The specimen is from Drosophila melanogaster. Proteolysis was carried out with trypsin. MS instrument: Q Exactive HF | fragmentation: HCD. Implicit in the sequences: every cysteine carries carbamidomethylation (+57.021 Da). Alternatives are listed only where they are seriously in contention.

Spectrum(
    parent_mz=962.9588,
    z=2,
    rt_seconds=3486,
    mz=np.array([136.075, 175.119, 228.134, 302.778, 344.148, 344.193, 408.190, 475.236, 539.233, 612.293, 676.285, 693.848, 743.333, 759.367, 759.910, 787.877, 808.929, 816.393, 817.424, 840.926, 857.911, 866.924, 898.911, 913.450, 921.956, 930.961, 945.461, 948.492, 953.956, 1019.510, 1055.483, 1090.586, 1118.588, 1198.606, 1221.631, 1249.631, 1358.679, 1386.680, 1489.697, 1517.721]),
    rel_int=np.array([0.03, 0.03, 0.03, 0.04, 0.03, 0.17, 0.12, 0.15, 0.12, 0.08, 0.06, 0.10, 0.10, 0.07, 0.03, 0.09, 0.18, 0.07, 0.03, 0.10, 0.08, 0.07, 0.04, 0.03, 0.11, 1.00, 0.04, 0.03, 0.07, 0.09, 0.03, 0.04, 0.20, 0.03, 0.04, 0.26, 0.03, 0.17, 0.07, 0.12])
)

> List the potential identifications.
EDVYRITAAVMHMGGM[Oxidation]K 99%

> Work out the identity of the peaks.
136.075 imm. Y | 344.148 b3+ | 344.193 y4-CH4SO+ | 408.190 y4+ | 475.236 y5-CH4SO+ | 539.233 y5+ | 612.293 y6-CH4SO+ | 676.285 y6+ | 693.848 b12++ | 743.333 y7-CH4SO+ | 759.367 b13++ | 787.877 b14++ | 808.929 y15-CH4SO++ | 816.393 b15++ | 840.926 y15++ | 930.961 p-CH4SO++ | 948.492 b8+ | 953.956 p-H2O++ | 1019.510 b9+ | 1090.586 a10+ | 1118.588 b10+ | 1198.606 y12-CH4SO+ | 1221.631 a11+ | 1249.631 b11+ | 1386.680 b12+ | 1517.721 b13+